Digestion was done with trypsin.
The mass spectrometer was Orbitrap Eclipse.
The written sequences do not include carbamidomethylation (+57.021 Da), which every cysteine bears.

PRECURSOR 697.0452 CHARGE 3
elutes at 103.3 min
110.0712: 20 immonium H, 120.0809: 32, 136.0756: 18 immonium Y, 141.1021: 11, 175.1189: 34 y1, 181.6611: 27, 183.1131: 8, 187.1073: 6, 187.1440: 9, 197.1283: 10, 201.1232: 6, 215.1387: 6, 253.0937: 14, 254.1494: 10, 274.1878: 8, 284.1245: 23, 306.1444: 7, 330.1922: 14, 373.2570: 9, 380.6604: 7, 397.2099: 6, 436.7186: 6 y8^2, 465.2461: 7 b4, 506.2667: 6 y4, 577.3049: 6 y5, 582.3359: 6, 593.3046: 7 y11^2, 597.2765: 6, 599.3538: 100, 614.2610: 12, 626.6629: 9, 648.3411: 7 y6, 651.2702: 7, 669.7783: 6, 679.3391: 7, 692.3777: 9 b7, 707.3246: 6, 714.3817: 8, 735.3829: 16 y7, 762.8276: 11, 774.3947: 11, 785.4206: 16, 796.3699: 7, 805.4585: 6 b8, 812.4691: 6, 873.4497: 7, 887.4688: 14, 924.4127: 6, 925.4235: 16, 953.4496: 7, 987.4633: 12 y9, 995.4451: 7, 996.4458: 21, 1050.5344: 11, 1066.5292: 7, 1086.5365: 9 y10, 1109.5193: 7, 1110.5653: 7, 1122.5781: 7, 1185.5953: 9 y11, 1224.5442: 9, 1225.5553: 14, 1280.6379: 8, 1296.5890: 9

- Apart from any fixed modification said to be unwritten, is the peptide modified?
  Nope.

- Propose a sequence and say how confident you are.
  LVHDVGALVVVDHSAAAPYR
Estimated probability: 99%

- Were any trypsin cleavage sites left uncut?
  Missed sites: 0.

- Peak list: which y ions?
  y1, y4, y5, y6, y7, y8, y9, y10 and y11.